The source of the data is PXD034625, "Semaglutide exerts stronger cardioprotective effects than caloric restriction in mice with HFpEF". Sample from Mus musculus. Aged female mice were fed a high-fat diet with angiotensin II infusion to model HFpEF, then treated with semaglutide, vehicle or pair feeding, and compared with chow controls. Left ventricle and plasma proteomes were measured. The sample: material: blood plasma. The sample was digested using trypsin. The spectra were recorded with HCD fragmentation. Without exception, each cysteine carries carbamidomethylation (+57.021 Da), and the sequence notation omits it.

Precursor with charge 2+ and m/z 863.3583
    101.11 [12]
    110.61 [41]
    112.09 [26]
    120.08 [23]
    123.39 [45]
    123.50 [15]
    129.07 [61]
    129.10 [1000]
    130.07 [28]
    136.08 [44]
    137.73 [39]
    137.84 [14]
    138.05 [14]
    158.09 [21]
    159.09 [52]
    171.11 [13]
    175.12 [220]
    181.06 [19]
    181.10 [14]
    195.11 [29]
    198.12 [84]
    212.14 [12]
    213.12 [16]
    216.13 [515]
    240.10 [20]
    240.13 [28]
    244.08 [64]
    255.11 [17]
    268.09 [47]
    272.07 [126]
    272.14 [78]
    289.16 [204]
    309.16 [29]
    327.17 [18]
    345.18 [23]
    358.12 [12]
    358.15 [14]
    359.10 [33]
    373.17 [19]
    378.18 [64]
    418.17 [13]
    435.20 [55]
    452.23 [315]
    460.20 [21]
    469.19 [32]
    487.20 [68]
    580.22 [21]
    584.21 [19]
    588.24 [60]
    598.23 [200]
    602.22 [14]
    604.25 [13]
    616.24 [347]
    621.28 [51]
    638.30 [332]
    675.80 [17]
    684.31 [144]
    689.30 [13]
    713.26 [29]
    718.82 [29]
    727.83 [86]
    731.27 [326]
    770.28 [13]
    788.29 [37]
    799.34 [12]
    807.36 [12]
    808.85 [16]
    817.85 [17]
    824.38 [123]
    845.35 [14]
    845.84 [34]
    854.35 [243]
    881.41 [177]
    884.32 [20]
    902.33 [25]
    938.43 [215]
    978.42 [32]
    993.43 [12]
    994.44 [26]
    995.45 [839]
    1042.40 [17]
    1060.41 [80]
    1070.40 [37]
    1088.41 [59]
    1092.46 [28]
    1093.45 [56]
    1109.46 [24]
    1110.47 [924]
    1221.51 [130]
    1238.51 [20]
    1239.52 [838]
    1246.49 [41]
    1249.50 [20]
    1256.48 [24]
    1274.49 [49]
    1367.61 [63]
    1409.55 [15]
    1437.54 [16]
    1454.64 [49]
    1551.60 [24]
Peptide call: (-17.03)-QCSKEDGGGWWYNR
ID confidence: confident
Modifications: cyclisation to pyroglutamate on the N-terminus
Monoisotopic mass: 1724.7002 Da
Precursor error: +1.1 ppm
Matched intensity: 80%
Backbone bonds with an ion: 12 of 13
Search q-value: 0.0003
Protein match: Fibrinogen beta chain (Fgb, Q8K0E8)
Location: 413-426
Assignments:
mz,ion
1110.47,y9
995.45,y8
1239.52,y10
216.13,int SK
616.24,b5
638.30,y4
731.27,b6
452.23,y3
854.35,precursor-H2O²⁺
175.12,y1
938.43,y7
289.16,y2
598.23,b5-H2O
881.41,y6
684.31,y11²⁺
1221.51,y10-H2O
272.07,b2
824.38,y5
727.83,y12²⁺
198.12,int SK-H2O
1060.41,a10
272.14,y2-NH3
487.20,b4
244.08,a2
1367.61,y11
588.24,a5
1088.41,b10
1093.45,y9-NH3
435.20,y3-NH3
159.09,imm(W)
621.28,y4-NH3
1274.49,b11
1454.64,y12
136.08,imm(Y)
1246.49,a11
788.29,b7
1070.40,b10-H2O
359.10,b3
978.42,y8-NH3
469.19,b4-H2O
713.26,b6-H2O
718.82,y12-H2O²⁺
1092.46,y9-H2O
112.09,imm(R-NH3)
902.33,b9
1551.60,b13
1256.48,b11-H2O
345.18,int SKE
158.09,y1-NH3
460.20,int SKED
884.32,b9-H2O
373.17,int KED
327.17,int SKE-H2O
675.80,y11-NH3²⁺
358.15,int GGGW
770.28,b7-H2O
101.11,imm(K)
807.36,y5-NH3